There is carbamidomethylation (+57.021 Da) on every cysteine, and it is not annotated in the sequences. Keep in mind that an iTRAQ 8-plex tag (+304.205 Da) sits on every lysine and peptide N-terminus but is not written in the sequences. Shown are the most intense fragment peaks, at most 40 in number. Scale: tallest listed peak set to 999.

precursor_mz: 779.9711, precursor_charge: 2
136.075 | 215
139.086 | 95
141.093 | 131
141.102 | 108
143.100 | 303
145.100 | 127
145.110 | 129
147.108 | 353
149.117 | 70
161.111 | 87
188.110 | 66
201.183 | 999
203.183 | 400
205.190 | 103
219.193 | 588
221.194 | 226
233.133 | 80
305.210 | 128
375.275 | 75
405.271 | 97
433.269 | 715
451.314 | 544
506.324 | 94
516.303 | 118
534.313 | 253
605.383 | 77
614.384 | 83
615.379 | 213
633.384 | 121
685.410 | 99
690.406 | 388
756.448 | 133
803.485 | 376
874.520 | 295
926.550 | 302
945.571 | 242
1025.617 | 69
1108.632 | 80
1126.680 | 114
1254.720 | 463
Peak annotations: 451.314 = y1, 614.384 = y2, 685.410 = y3, 756.448 = y4, 926.550 = y6, 1025.617 = y7, 1126.680 = y8, 433.269 = b1, 534.313 = b2, 633.384 = b3, 690.406 = b4, 803.485 = b5, 874.520 = b6, 945.571 = b7, 1108.632 = b8, 516.303 = b2-H2O, 615.379 = b3-H2O, 405.271 = a1, 506.324 = a2, 605.383 = a3, 136.075 = imm(Y), 305.210 = cleaved tag
Peptide: QTVGLAAYK - 99%
Modifications: only the fixed ones
Elemental formula: C57[13C]14H119N17[15N]2O19
Error: -4.1 ppm
Share of listed intensity explained: 52%
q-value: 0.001
Precursor neutral mass: 1557.928 Da
Order not shown by the fragments: none

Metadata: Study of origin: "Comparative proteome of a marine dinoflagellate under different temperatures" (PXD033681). The sample was taken from Prorocentrum donghaiense. Sample details: material: cells; medium: K medium in filtered seawater (30 psu); itraq mix: 19, 22, 25 and 28 °C, two biological replicates each. The proteins underwent trypsin digestion. Which instrument and fragmentation? Q Exactive and HCD.